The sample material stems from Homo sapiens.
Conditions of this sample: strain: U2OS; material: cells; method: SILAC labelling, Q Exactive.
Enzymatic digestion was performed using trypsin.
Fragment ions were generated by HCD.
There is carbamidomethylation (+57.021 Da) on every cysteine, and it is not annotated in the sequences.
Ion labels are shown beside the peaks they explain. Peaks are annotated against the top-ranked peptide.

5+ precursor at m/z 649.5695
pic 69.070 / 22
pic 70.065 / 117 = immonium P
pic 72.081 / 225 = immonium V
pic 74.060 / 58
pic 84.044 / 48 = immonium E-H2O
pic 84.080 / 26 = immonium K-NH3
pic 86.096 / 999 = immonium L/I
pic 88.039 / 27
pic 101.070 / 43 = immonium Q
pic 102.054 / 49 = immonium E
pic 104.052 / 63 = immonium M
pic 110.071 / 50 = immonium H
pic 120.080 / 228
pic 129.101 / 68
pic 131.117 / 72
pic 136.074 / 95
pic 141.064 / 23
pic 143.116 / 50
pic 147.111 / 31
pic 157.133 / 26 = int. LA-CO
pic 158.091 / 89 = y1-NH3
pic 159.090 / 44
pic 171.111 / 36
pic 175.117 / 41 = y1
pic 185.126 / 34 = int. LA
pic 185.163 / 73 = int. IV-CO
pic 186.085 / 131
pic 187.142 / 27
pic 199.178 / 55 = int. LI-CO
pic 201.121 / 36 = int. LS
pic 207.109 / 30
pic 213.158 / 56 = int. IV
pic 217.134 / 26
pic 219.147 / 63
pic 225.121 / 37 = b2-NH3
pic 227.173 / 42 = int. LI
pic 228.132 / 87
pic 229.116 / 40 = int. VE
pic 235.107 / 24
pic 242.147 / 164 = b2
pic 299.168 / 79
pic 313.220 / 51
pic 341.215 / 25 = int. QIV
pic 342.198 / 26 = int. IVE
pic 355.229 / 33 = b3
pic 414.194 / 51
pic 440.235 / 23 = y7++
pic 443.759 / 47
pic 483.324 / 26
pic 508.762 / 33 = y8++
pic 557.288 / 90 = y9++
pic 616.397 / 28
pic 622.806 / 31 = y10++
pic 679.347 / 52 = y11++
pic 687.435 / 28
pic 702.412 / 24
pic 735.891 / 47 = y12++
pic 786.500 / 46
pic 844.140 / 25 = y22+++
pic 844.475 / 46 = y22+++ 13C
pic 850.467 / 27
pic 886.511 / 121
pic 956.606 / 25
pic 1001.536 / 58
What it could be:
  LQIVEMPLAHKLSSLIILMPHHVEPLER (high, 90%)
Molecular formula: C148H247N39O38S2 | Matched intensity: 61% | Protein match: Serpin H1 (SERPINH1, P50454) | Residues: 253-280 | Organism: Homo sapiens